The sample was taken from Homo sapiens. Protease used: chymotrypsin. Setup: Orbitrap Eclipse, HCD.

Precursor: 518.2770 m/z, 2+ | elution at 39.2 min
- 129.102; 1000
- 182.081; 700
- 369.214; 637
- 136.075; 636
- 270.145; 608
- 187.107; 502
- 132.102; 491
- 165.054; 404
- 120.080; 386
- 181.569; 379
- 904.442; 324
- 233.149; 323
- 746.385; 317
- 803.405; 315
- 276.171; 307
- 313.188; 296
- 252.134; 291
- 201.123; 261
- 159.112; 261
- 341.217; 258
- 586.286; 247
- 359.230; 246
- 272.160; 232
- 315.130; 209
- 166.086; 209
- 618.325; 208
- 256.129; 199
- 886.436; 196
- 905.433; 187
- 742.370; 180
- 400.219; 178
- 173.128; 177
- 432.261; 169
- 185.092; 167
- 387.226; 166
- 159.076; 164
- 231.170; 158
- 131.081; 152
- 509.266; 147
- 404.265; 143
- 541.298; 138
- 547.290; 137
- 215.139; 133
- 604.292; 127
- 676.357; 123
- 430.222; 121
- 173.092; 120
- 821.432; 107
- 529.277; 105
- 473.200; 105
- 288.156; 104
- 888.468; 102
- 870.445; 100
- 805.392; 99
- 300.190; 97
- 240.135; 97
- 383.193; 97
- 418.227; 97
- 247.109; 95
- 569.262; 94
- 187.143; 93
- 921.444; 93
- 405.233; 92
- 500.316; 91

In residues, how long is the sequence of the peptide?
10 residues long.

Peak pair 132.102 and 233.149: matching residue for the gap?
The interval measures 101.047 and matches threonine (T), residue mass 101.048.

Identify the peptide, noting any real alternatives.
FKGVDAQGTL
Estimated probability: 99%

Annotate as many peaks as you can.
Imm-F 120.080
y1 132.102
y2-18 215.139
y2 233.149
y3-18 272.160
b2 276.171
int. DAQ 315.130
y4-18 400.219
a4 404.265
y4 418.227
b4 432.261
parent-18(2+) 509.266
b5-18 529.277
b5 547.290
y6-18 586.286
y6 604.292
b6 618.325
y8-18 742.370
b7 746.385
b8 803.405
b9-18 886.436
y9 888.468
b9 904.442

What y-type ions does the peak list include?
y1, y2, y4, y6 and y9.